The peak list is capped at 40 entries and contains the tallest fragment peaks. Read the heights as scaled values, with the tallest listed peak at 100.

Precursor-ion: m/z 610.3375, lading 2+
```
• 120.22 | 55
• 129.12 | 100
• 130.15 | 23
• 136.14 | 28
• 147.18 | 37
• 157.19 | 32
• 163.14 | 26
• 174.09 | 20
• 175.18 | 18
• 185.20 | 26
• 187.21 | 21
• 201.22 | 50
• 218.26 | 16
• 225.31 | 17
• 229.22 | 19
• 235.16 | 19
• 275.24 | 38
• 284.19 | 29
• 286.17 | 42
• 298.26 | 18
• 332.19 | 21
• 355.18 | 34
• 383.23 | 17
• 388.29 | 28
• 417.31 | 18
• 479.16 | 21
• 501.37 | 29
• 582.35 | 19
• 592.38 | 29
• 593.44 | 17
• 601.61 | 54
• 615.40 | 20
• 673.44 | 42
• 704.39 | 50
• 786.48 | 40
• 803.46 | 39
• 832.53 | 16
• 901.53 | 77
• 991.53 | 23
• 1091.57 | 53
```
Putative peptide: KW[+3.9949]DLGDILGAK (good, 90%)
Molecular formula: C55H90N14O17
Mass error: -0.3 ppm
Explained intensity: 41%
Bond coverage: 9 of 10
Residues whose order the peaks leave open: G5-D6
Matched peaks: 129.12 [y1-H2O], 901.53 [y9], 601.61 [prec-H2O²⁺], 1091.57 [y10], 673.44 [y7], 786.48 [y8], 275.24 [y3], 147.18 [y1], 501.37 [y5], 388.29 [y4], 832.53 [b7], 218.26 [y2]

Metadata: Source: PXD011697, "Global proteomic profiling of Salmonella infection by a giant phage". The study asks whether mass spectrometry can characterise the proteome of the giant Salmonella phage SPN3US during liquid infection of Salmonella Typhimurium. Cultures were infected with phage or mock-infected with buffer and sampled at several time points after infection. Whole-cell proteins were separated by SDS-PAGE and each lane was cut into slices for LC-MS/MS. Sample details: organism: Salmonella enterica serovar Typhimurium; material: cells; medium: M9CA medium with glucose. Proteins were digested with trypsin. Measured on Orbitrap Fusion Lumos. The fragment scans are low resolution (about ±0.5 m/z).